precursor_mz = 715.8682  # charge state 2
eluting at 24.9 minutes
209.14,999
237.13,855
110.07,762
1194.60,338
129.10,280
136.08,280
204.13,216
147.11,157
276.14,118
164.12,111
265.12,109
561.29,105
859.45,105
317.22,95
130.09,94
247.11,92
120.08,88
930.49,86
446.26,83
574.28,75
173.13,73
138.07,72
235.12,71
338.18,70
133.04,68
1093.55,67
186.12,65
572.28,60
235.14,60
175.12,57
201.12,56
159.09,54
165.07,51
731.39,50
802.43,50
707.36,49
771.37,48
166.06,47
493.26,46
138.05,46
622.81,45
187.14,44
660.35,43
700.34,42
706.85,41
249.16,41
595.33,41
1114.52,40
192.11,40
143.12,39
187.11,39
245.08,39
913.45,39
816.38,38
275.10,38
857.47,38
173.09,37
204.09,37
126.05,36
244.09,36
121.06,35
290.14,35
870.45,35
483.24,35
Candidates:
1. HVTYAGAAVDELGK, 0.99
Modifications: none
Elemental formula: C63H99N17O21
Intensity explained: 77%
Protein's organism: Homo sapiens
Precursor neutral mass: 1429.722 Da
What each peak is: [(110.07, "immonium H"), (129.10, "y1-H2O"), (130.09, "y1-NH3"), (136.08, "immonium Y"), (147.11, "y1"), (173.13, "int(VT-CO)"), (186.12, "y2-H2O"), (187.11, "y2-NH3"), (201.12, "int(VT)"), (204.13, "y2"), (209.14, "a2"), (237.13, "b2"), (245.08, "int(DE)"), (247.11, "int(TY-H2O)"), (265.12, "int(TY)"), (317.22, "y3"), (338.18, "b3"), (446.26, "y4"), (483.24, "b4-H2O"), (561.29, "y5"), (572.28, "b5"), (660.35, "y6"), (700.34, "b7"), (731.39, "y7"), (771.37, "b8"), (802.43, "y8"), (859.45, "y9"), (870.45, "b9"), (930.49, "y10"), (1093.55, "y11"), (1114.52, "b11"), (1194.60, "y12")]

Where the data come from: Organism(s): Homo sapiens. Sample conditions: material: urine; clinical group: healthy; extract: protein fraction (ultrafiltration retentate, digested); fraction: fraction 6; method: LC-MS/MS, Q Exactive. Fragment ions were generated by HCD.